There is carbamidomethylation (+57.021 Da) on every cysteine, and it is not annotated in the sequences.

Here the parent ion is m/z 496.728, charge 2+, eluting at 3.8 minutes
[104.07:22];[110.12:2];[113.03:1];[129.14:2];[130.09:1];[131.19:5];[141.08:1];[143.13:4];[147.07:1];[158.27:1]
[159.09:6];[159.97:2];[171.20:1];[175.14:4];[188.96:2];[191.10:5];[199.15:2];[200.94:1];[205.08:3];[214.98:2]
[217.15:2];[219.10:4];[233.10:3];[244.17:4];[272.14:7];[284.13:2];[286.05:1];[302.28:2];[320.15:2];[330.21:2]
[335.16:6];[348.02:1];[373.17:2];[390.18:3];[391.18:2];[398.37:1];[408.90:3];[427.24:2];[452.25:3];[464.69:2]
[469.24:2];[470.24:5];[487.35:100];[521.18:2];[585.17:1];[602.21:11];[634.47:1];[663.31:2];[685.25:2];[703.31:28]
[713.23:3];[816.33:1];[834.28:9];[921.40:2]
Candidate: ASMTDPSQR
Assignment confidence: almost certain
PTMs: none | Explained intensity: 71% | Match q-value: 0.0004 | Observed mass: 991.441 Da | Order taken from the database: S7-Q8
Annotated peaks:
m/z 487.35: y4
m/z 703.31: y6
m/z 104.07: immonium M
m/z 602.21: y5
m/z 834.28: y7
m/z 272.14: b3-H2O
m/z 159.09: b2
m/z 131.19: a2
m/z 470.24: y4-NH3
m/z 244.17: y4^2
m/z 175.14: y1
m/z 390.18: y3
m/z 391.18: b4
m/z 921.40: y8

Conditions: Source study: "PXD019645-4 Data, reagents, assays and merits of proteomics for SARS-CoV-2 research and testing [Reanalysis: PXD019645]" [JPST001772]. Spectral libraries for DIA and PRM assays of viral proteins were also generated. The proteins had been digested by trypsin. Note that the instrument was Orbitrap Fusion Lumos. Expect fragment mass errors of up to 0.5 m/z.